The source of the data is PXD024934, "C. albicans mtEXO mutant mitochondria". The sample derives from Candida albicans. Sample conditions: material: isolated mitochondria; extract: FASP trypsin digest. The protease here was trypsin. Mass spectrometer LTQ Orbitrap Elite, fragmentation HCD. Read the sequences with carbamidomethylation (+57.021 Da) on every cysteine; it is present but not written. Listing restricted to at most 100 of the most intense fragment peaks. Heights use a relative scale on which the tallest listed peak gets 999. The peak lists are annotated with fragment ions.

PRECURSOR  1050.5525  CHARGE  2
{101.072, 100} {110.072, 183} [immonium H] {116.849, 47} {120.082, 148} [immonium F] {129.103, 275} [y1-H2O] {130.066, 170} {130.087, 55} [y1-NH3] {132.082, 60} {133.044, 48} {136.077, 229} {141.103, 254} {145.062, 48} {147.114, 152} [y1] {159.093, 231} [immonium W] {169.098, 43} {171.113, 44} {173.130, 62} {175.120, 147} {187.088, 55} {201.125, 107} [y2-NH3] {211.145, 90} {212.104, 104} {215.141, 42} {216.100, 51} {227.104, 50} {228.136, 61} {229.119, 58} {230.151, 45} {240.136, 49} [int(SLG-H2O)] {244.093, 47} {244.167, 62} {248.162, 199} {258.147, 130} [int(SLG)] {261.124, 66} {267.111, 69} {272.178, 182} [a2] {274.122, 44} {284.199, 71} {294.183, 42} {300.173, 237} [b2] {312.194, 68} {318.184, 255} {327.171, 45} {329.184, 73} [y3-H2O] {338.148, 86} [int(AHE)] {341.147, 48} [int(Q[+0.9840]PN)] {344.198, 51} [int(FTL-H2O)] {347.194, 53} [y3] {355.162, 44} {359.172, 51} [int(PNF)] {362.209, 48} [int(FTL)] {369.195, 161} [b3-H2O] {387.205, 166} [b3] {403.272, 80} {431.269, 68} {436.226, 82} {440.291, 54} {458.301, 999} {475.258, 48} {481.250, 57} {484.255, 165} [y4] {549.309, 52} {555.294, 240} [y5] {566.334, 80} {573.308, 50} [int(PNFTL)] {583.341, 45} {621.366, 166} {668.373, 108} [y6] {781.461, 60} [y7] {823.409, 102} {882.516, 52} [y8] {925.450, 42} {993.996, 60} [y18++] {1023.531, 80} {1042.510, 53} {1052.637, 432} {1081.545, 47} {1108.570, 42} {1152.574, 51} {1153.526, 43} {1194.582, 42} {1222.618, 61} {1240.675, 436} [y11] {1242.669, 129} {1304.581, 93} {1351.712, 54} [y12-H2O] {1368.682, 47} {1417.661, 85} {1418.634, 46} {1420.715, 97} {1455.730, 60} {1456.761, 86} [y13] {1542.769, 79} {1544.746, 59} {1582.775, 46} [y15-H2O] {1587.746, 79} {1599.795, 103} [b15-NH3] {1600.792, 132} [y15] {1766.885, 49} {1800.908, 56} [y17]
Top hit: IWSLGSSQ[+0.9840]PNFTLIAHEAK - 85%; else IWSLGSSQPNFTLIAHEAK isolated at M+1 - 5%
The extra dalton could be deamidation or an isotope peak.
Modified residues: deamidation on Q8
Elemental formula: C96H146N24O29
Error: +10.3 ppm
Intensity explained: 39%
Protein match: Coatomer subunit beta' (SEC27, A0A1D8PPV5)
Protein positions: 167-185